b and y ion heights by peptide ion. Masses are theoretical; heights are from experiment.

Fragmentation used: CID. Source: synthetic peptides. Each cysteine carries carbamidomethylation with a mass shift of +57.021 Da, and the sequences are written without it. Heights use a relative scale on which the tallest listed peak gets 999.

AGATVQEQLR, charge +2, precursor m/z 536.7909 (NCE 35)
175.12 | 151 [y1]
200.10 | 57 [b3]
288.20 | 226 [y2]
301.15 | 94 [b4]
337.19 | 57 [y5 2+]
386.72 | 19 [y6 2+]
400.22 | 170 [b5]
416.26 | 170 [y3]
437.24 | 151 [y7 2+]
472.76 | 189 [y8 2+]
501.27 | 113 [y9 2+]
528.28 | 603 [b6]
545.30 | 396 [y4]
657.32 | 94 [b7]
673.36 | 999 [y5]
772.43 | 339 [y6]
785.38 | 57 [b8]
873.48 | 170 [y7]
898.46 | 132 [b9]
944.52 | 57 [y8]

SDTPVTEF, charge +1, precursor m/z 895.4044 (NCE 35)
396.18 | 41 [y3]
500.24 | 194 [b5]
592.30 | 744 [y5]
601.28 | 153 [b6]
693.35 | 143 [y6]
730.33 | 999 [b7]

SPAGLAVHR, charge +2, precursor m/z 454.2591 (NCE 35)
175.12 | 140 [y1]
185.09 | 170 [b2]
256.13 | 190 [b3]
298.19 | 30 [y5 2+]
312.18 | 250 [y2]
313.15 | 170 [b4]
326.70 | 70 [y6 2+]
362.22 | 290 [y7 2+]
411.25 | 999 [y3]
426.23 | 260 [b5]
482.28 | 839 [y4]
497.27 | 140 [b6]
595.37 | 220 [y5]
596.34 | 150 [b7]
652.39 | 619 [y6]
723.43 | 390 [y7]
733.40 | 120 [b8]

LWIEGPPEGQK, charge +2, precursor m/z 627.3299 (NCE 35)
300.17 | 739 [b2]
332.19 | 40 [y3]
413.25 | 190 [b3]
477.75 | 100 [y9 2+]
542.30 | 300 [b4]
558.29 | 110 [y5]
570.79 | 80 [y10 2+]
599.32 | 260 [b5]
655.34 | 629 [y6]
712.36 | 909 [y7]
841.41 | 709 [y8]
922.47 | 30 [b8]
954.49 | 999 [y9]
1107.55 | 40 [b10]

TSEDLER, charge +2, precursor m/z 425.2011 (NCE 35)
175.12 | 80 [y1]
189.09 | 270 [b2]
304.16 | 130 [y2]
318.13 | 80 [b3]
331.16 | 20 [y5 2+]
374.68 | 100 [y6 2+]
417.25 | 230 [y3]
433.16 | 70 [b4]
532.27 | 889 [y4]
546.24 | 30 [b5]
661.32 | 999 [y5]
675.28 | 30 [b6]
748.35 | 200 [y6]

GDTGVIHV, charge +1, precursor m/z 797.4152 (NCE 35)
255.15 | 280 [y2]
368.23 | 190 [y3]
430.19 | 70 [b5]
467.30 | 20 [y4]
524.32 | 40 [y5]
543.28 | 110 [b6]
625.37 | 999 [y6]
680.34 | 909 [b7]

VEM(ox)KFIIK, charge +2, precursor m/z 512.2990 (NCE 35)
147.11 | 40 [y1]
229.12 | 150 [b2]
260.20 | 100 [y2]
373.28 | 70 [y3]
376.15 | 60 [b3]
398.24 | 999 [y6 2+]
462.76 | 260 [y7 2+]
504.25 | 50 [b4]
520.35 | 120 [y4]
648.44 | 150 [y5]
651.32 | 50 [b5]
764.40 | 210 [b6]
795.48 | 440 [y6]
877.49 | 400 [b7]
924.52 | 40 [y7]

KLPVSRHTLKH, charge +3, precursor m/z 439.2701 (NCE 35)
156.08 | 160 [y1]
242.19 | 50 [b2]
396.24 | 20 [y6 2+]
460.28 | 110 [b8 2+]
516.82 | 80 [b9 2+]
537.81 | 999 [y9 2+]
580.87 | 350 [b10 2+]
594.35 | 160 [y10 2+]
791.46 | 10 [y6]
919.55 | 80 [b8]
1032.63 | 10 [b9]

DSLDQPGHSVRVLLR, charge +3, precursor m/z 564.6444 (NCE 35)
175.12 | 50 [y1]
201.15 | 10 [y3 2+]
203.07 | 40 [b2]
288.20 | 20 [y2]
316.15 | 30 [b3]
328.73 | 10 [y5 2+]
378.27 | 20 [y6 2+]
401.29 | 10 [y3]
421.78 | 120 [y7 2+]
431.18 | 110 [b4]
490.31 | 70 [y8 2+]
500.36 | 30 [y4]
518.82 | 120 [y9 2+]
567.35 | 120 [y10 2+]
596.79 | 10 [b11 2+]
631.38 | 410 [y11 2+]
688.89 | 999 [y12 2+]
702.87 | 10 [b13 2+]
745.43 | 310 [y13 2+]
759.41 | 30 [b14 2+]
850.37 | 20 [b8]

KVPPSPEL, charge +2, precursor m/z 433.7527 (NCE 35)
132.10 | 30 [y1]
228.17 | 440 [b2]
325.22 | 50 [b3]
358.20 | 120 [y3]
368.21 | 60 [b7 2+]
422.28 | 20 [b4]
445.23 | 20 [y4]
509.31 | 130 [b5]
542.28 | 70 [y5]
606.36 | 10 [b6]
639.33 | 999 [y6]
735.40 | 160 [b7]